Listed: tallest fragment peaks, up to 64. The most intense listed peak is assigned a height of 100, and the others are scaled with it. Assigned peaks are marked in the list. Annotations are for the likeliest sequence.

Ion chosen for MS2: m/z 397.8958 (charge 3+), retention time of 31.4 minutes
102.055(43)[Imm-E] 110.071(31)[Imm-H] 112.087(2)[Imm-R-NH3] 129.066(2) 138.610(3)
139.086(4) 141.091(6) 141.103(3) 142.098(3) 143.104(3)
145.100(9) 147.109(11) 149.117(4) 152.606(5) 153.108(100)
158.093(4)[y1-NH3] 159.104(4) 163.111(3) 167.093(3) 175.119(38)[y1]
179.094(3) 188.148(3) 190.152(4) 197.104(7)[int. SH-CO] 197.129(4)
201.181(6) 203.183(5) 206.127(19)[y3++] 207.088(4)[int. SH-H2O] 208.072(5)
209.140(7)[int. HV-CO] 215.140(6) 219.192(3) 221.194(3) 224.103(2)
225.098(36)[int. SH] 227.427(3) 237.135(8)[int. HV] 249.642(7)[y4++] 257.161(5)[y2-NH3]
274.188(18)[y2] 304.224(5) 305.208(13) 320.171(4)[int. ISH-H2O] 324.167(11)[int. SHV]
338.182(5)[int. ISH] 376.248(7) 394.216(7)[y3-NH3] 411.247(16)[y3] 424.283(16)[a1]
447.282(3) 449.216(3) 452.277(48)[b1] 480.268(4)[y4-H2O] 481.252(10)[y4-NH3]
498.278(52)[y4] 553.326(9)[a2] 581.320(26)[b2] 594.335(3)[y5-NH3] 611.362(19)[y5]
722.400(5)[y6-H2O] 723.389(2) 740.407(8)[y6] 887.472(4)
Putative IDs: {"[+304.2054]-FEISHVR": 0.99}
Modifications: an iTRAQ 8-plex tag on the N-terminus | Elemental formula: C47[13C]7H86N15[15N]O14 | Monoisotopic mass: 1190.6715 Da | Bond coverage: 6 of 6 | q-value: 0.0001 | Order taken from the database: none

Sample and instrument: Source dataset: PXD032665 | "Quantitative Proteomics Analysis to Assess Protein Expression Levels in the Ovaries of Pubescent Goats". The sample is from Capra hircus. Sample conditions: strain: Anhui white goat; material: ovary; itraq mix: prepubertal and pubertal ovaries. The digest was prepared with trypsin. Instrument for these spectra: Q Exactive HF.